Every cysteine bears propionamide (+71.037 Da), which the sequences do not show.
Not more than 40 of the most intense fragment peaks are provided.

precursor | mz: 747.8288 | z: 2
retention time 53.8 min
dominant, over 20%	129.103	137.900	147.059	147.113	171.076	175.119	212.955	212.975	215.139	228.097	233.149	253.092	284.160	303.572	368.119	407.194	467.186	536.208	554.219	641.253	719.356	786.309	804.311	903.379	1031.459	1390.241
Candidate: DHDVSSYVQGCTL (prob. 0.99)
Molecular formula: C62H95N17O24S
Calculated monoisotopic mass: 1493.6457 Da
Error: -1.7 ppm
Backbone bonds with an ion: 9 of 12
Neutral mass: 1493.643 Da
Explained peaks: y2-H2O = 215.139, y2 = 233.149, b2 = 253.092, b3 = 368.119, y3 = 407.194, b4 = 467.186, b5-H2O = 536.208, b5 = 554.219, b6 = 641.253, b7-H2O = 786.309, b7 = 804.311, b8 = 903.379

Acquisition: Source species: Bos taurus. Recorded for this sample: strain: German Holstein; material: kidney cortex and medulla; medium: total mixed ration, 15% crude protein. Cleavage enzyme: trypsin. Mass spectrometer: Q Exactive HF.